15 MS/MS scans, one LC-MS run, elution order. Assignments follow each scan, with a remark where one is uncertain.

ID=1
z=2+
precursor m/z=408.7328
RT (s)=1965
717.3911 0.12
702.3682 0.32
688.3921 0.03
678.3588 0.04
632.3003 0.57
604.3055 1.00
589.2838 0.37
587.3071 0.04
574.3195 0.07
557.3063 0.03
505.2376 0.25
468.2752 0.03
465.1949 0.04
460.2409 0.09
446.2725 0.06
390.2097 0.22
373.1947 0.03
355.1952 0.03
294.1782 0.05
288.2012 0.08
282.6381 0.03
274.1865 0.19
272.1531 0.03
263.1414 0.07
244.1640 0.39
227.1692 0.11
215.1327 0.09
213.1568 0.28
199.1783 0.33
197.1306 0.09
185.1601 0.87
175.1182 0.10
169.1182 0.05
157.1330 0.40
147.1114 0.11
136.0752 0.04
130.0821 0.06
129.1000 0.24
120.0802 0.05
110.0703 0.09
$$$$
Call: VIVDTNR
Estimated probability: 90%
Mods: none
Theoretical neutral mass: 815.4501 Da
What each peak is: y1 = 175.1182 | b2 = 213.1568 | y3 = 390.2097 | y4 = 505.2376 | y5 = 604.3055 | y6 = 717.3911

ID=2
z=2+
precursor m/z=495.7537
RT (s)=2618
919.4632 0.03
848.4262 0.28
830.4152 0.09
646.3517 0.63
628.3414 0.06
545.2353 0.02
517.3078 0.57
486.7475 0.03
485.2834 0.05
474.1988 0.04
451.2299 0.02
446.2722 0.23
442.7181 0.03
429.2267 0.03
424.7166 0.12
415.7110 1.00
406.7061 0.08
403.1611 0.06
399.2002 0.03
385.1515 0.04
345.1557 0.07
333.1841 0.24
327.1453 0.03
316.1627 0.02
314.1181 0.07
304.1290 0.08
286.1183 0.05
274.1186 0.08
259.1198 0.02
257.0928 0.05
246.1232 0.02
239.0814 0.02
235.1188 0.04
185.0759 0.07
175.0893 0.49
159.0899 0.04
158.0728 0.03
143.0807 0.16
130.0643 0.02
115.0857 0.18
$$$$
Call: none found

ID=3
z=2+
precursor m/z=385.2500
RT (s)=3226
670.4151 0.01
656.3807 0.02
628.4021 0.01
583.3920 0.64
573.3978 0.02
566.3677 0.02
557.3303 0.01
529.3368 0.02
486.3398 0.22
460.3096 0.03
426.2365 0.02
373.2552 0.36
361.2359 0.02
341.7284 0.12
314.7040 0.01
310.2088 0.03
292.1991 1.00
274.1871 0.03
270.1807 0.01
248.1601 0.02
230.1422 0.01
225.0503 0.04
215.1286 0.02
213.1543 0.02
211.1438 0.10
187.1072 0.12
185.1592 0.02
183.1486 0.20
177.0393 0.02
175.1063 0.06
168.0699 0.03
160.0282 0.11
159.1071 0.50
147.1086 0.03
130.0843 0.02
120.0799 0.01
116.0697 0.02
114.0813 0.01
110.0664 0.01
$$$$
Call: SVPIVVR
Estimated probability: 90%
Mods: none
Theoretical neutral mass: 768.4858 Da
What each peak is: int. PI-CO = 183.1486 | b2 = 187.1072 | int. PI = 211.1438 | y2 = 274.1871 | y5 2+ = 292.1991 | y3 = 373.2552 | y4 = 486.3398 | y5-NH3 = 566.3677 | y5 = 583.3920

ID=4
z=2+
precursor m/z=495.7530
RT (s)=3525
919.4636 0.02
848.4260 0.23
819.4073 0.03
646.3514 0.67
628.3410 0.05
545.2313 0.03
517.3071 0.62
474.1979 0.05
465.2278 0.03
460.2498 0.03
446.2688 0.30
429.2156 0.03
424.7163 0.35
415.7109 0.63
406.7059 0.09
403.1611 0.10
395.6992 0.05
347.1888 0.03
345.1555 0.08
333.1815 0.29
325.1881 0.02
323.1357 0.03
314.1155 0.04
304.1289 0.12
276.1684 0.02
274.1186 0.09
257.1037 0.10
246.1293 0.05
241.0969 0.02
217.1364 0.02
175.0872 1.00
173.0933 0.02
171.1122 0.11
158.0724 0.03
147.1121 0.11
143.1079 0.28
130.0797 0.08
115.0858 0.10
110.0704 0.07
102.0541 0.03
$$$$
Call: not identified

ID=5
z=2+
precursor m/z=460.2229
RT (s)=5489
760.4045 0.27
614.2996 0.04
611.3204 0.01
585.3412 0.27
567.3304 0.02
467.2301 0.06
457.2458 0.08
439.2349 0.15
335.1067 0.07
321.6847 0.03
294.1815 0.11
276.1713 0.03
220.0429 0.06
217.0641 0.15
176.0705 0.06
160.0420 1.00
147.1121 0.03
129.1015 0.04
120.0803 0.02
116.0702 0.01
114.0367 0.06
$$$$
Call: unassigned

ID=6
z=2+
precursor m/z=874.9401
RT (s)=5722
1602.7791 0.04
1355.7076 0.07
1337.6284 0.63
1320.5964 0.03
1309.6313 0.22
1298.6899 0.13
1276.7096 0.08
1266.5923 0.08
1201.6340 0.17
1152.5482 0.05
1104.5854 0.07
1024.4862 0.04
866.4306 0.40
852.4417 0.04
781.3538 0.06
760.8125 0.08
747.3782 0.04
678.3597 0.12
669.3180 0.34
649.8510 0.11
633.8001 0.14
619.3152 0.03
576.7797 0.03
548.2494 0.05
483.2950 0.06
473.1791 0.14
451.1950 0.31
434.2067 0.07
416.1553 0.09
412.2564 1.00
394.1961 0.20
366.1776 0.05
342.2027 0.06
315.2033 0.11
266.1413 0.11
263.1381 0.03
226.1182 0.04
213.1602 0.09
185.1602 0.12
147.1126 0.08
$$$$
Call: none found

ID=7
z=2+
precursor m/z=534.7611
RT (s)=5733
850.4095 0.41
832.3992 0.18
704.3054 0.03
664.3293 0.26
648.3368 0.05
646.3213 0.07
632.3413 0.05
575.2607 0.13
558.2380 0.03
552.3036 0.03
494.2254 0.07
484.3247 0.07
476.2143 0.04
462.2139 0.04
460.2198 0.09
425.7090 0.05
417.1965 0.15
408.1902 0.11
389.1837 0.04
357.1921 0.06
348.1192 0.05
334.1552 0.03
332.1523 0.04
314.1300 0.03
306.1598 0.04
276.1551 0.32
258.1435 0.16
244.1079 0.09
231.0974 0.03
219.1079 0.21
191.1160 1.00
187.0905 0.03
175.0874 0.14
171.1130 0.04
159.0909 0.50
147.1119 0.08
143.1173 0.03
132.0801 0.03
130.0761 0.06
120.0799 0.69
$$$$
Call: M[+15.9949]RTMKEEK
Estimated probability: 25%
Other possibilities: MRTM[+15.9949]KEEK (15%)
What each peak is (best match): y1 = 147.1119 | y2-H2O = 258.1435 | y2 = 276.1551 | b5-H2O = 646.3213 | b5 = 664.3293

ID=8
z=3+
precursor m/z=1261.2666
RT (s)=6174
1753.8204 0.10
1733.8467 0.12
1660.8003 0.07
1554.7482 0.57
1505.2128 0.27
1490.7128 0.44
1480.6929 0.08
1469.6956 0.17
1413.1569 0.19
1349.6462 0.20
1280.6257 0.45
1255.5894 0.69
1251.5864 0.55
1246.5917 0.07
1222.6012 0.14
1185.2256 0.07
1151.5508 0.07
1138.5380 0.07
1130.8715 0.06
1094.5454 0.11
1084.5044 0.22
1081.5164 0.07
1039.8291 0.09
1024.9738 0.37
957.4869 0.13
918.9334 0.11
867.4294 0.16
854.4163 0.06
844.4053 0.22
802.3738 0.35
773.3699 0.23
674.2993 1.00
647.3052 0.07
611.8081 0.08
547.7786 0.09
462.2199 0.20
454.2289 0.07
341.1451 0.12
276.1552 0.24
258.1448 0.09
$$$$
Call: no confident match

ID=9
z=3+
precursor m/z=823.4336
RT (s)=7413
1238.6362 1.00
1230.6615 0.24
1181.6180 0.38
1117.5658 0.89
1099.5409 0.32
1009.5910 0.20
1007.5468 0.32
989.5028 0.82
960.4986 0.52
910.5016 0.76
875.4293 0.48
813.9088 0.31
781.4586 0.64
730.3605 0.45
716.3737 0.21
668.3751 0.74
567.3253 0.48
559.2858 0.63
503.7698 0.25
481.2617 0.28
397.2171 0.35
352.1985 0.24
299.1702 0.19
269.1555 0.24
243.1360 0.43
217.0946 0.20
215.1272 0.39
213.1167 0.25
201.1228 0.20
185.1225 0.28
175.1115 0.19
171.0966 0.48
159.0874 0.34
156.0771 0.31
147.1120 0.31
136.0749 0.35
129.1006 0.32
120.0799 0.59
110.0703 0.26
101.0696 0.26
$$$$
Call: LEPHDLNGLQIGGDVEITGIQIH
Estimated probability: 99%
Mods: none
Theoretical neutral mass: 2467.2707 Da
What each peak is: Q immonium = 101.0696 | H immonium = 110.0703 | y1 = 156.0771 | b2 = 243.1360 | int. GLQ = 299.1702 | y3 = 397.2171 | b10 2+ = 559.2858 | y5 = 567.3253 | y6 = 668.3751 | b14 2+ = 730.3605 | y7 = 781.4586 | y8 = 910.5016 | b9 = 989.5028 | b10-H2O = 1099.5409 | b10 = 1117.5658 | y11 = 1181.6180 | b11 = 1230.6615 | y12 = 1238.6362

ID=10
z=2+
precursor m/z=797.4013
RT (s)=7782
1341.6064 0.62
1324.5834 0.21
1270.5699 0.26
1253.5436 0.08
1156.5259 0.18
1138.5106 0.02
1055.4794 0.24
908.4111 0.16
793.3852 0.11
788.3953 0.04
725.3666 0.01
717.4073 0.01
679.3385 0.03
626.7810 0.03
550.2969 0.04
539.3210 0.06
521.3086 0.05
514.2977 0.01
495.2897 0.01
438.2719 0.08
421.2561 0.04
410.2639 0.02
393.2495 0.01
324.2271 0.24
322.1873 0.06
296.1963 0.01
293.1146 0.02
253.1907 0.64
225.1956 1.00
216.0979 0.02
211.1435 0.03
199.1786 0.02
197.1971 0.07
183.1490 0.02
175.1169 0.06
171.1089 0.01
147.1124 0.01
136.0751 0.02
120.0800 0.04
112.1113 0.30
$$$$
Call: no confident match

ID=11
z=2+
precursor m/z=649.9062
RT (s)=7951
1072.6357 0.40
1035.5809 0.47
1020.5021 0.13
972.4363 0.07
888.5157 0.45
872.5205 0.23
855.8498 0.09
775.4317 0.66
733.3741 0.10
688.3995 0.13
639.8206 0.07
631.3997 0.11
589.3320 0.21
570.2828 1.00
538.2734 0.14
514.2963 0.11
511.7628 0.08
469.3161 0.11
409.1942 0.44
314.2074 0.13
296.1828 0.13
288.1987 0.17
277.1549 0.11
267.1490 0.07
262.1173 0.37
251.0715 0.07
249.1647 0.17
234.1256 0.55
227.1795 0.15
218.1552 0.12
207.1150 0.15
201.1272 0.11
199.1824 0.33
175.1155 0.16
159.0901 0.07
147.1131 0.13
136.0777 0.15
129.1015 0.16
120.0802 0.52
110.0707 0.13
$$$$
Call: no peptide assigned

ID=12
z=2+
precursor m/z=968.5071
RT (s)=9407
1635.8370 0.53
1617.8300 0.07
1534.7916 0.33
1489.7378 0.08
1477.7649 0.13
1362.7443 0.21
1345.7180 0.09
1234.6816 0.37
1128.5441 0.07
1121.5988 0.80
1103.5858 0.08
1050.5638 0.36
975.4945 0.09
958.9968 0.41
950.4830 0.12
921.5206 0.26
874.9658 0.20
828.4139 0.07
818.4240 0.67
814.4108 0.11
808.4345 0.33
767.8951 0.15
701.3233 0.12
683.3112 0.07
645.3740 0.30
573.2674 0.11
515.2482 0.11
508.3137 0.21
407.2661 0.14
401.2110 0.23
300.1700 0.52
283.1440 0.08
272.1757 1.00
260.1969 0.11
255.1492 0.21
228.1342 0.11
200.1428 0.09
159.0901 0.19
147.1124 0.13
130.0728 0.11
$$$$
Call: no confident match
Part of the spectrum fits: WLTGDQLAELYHTFIK, charge 2, m/z 968.00; its peaks: y1 = 147.1124 | y2 = 260.1969 | b2 = 300.1700 | y3 = 407.2661 | y4 = 508.3137 | b5 = 573.2674 | y5 = 645.3740 | b6 = 701.3233 | y6 = 808.4345 | b7 = 814.4108 | y7 = 921.5206 | y8 = 1050.5638 | y9 = 1121.5988 | y10 = 1234.6816 | y11 = 1362.7443 | y12 = 1477.7649 | y13 = 1534.7916 | y14 = 1635.8370

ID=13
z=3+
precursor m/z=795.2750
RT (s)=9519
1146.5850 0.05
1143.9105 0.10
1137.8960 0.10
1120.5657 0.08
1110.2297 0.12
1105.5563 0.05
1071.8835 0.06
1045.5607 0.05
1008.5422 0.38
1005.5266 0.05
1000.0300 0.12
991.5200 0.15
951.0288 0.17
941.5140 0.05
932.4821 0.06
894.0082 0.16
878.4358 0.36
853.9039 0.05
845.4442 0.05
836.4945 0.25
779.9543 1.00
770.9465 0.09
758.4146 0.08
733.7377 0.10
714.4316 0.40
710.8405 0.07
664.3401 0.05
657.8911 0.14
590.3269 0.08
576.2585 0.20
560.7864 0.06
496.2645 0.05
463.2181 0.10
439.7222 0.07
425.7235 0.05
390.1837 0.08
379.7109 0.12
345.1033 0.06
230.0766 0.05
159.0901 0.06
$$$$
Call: no reliable match

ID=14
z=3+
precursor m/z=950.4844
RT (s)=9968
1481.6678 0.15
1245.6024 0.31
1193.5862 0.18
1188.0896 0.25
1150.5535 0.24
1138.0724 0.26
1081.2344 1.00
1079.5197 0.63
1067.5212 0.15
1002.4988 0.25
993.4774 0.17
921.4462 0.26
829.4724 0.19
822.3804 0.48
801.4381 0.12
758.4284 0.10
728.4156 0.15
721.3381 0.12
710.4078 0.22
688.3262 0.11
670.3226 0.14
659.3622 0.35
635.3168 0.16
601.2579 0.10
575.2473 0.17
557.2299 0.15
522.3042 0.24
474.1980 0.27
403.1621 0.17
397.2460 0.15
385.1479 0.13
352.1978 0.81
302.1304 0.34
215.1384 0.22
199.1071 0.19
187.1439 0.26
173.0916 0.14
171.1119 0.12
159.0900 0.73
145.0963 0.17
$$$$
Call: unassigned

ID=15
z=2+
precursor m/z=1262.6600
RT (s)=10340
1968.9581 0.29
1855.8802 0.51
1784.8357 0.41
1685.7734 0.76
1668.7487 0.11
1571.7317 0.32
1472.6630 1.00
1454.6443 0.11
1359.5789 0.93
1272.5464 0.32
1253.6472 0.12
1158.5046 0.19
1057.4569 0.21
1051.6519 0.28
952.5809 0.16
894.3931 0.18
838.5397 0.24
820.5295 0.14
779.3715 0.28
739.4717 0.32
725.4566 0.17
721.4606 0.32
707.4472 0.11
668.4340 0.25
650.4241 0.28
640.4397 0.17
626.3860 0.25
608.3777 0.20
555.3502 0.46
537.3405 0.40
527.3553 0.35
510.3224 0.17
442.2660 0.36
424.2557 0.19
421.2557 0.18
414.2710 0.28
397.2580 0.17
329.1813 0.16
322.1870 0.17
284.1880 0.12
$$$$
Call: unknown
Part of the spectrum fits: LGTGLLLAVNVLSNTYDNEDVFR, charge 2, m/z 1262.16; its peaks: y2 = 322.1870 | b4 = 329.1813 | y3 = 421.2557 | b5 = 442.2660 | b6 = 555.3502 | b7 = 668.4340 | b8 = 739.4717 | y6 = 779.3715 | b9 = 838.5397 | y7 = 894.3931 | b10 = 952.5809 | b11 = 1051.6519 | y8 = 1057.4569 | y9 = 1158.5046 | y10 = 1272.5464 | y11 = 1359.5789 | y12 = 1472.6630 | y13 = 1571.7317 | y14 = 1685.7734 | y15 = 1784.8357 | y16 = 1855.8802 | y17 = 1968.9581

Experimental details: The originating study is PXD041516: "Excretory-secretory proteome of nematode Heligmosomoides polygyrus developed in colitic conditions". The sample originates from Heligmosomoides polygyrus bakeri. Recorded for this sample: material: excretory-secretory products; time: L4 stage (6 days post infection). Peptides were produced with trypsin as the protease. MS used: LTQ Orbitrap Elite.